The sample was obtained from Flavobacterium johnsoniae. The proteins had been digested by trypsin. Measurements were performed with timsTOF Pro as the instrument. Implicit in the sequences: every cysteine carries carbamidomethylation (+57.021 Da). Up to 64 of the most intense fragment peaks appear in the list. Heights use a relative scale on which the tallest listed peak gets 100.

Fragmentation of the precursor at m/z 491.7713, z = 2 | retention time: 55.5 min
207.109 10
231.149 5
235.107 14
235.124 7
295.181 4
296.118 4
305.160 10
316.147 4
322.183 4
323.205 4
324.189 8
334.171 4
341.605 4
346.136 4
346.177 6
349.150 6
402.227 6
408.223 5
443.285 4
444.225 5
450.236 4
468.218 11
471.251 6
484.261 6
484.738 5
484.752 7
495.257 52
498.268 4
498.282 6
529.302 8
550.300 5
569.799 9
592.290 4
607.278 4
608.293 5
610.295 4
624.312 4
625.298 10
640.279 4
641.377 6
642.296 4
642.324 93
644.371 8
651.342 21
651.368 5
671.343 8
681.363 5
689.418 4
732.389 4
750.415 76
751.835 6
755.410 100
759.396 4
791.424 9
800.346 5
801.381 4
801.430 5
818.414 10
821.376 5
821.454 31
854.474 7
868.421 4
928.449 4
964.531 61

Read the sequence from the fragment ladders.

With a charge of 2+, the precursor at m/z 491.7713 amounts to 981.528 Da as a neutral molecule.

y-ion ladder, read starting at the C-terminus, from H2O plus a proton (19.018):
y? 408.223: +389.205 = a gap of unknown composition
y? 495.257: +87.034 = S
y? 642.324: +147.067 = F
y? 755.410: +113.086 = L/I
y? 854.474: +99.064 = V
Difference between MH+ and the last y ion: 128.06 = Q

So far the sequence reads QVLFS<389.205>, with masses in place of the unread parts. L = Leu or Ile.

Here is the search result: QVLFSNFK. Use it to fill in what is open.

The gap of 389.205 is NFK, calculated 389.206.
Whole peptide: calculated 981.528 Da, measured 981.528.

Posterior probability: 99%
Fragment annotation:
- y3, 408.223
- y4, 495.257
- y5, 642.324
- y6, 755.410
- y7, 854.474
- y5-H2O, 624.312
- y5-NH3, 625.298
- b3-H2O, 323.205
- b3-NH3, 324.189
- b6-H2O, 671.343
- b7-H2O, 818.414
- internal-FSN, 349.150
Likely co-fragmented peptide: YAVTDLFR, 2+, precursor 492.76. Ions: b2 235.107, y4 550.300, y5 651.342, y6 750.415, y7 821.454